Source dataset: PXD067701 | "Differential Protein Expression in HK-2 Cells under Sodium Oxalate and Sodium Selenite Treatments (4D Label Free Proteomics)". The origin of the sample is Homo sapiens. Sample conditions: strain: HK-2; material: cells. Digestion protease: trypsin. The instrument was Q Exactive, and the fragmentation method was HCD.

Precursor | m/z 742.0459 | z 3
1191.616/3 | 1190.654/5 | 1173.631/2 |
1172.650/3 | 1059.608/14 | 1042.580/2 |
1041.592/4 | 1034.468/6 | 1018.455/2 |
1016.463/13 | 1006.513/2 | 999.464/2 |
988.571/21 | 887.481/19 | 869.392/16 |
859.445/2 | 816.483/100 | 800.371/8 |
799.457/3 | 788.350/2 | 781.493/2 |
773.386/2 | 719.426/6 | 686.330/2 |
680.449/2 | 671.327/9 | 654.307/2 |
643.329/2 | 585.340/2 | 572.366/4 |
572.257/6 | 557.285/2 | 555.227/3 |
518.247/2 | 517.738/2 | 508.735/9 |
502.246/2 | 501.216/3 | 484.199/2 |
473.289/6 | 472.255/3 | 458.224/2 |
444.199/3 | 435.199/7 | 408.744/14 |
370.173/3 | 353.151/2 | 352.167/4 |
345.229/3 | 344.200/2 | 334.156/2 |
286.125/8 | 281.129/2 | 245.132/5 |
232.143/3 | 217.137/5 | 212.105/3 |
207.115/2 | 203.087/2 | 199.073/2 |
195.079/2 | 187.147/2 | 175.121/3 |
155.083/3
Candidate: NPSAMAVESFMATAPFVQIGR
Confidence in the match: confident
Runners-up: none in contention
Error: +15.4 ppm
Explained intensity: 75%
Backbone bonds with an ion: 15 of 20
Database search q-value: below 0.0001
Taxon: Homo sapiens
Measured neutral mass: 2223.116 Da
Order taken from the database: N1-P2, S3-A4, S9-F10, T13-A14, F16-V17
Ions assigned: 816.483 y7 | 988.571 y9 | 869.392 b9-H2O | 1059.608 y10 | 408.744 y7^2 | 1016.463 b10-H2O | 671.327 b7 | 800.371 b8 | 719.426 y6 | 1034.468 b10 | 572.257 b6 | 473.289 y4 | 245.132 internal-PF | 1190.654 y11 | 217.137 internal-PF-CO | 1041.592 y10-H2O | 352.167 b4-H2O | 232.143 y2 | 501.216 b5 | 799.457 y7-NH3 | 345.229 y3 | 212.105 b2 | 555.227 b6-NH3 | 370.173 b4 | 1172.650 y11-H2O | 175.121 y1 | 557.285 internal-PSAMAV | 195.079 b2-NH3 | 344.200 internal-PFV | 353.151 b4-NH3 | 203.087 internal-AM | 1042.580 y10-NH3 | 1173.631 y11-NH3 | 281.129 b3-H2O | 643.329 a7